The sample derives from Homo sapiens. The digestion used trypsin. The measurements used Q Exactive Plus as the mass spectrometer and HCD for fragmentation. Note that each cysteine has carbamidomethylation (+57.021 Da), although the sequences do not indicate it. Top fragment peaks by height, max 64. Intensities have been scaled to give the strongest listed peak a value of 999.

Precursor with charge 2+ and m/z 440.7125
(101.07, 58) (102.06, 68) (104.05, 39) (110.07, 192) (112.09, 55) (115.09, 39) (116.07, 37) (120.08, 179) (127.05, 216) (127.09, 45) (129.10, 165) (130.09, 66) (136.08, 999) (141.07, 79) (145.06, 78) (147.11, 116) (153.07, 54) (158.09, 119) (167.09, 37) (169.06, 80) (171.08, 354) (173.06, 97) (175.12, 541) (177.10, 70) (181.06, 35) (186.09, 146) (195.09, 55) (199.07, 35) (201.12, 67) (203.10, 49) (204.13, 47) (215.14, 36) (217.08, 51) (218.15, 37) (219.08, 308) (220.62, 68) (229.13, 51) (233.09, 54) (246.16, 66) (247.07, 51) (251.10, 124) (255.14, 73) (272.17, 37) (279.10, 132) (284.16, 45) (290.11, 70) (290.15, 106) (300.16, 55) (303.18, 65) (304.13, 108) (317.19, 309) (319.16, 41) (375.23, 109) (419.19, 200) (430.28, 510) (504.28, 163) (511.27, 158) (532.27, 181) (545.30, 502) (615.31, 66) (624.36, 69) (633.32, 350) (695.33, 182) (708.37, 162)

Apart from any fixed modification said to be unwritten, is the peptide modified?
No, none to report.

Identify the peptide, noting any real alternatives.
GDYDIAAR
P(correct): 99%
Next best: -

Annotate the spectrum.
ion	m/z
immonium Y	136.08
y1	175.12
y4	430.28
y5	545.30
y3	317.19
y6	708.37
y1-NH3	158.09
b2	173.06
a2	145.06
y2	246.16
y3-NH3	300.16
immonium R-NH3	112.09

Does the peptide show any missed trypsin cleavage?
Missed sites: 0.

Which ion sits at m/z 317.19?
The ion observed at m/z 317.19 is y3. It represents the last 3 residues (AAR), charge 1+.

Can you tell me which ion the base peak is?
You are looking at immonium Y at m/z 136.08, which corresponds to the immonium ion of tyrosine.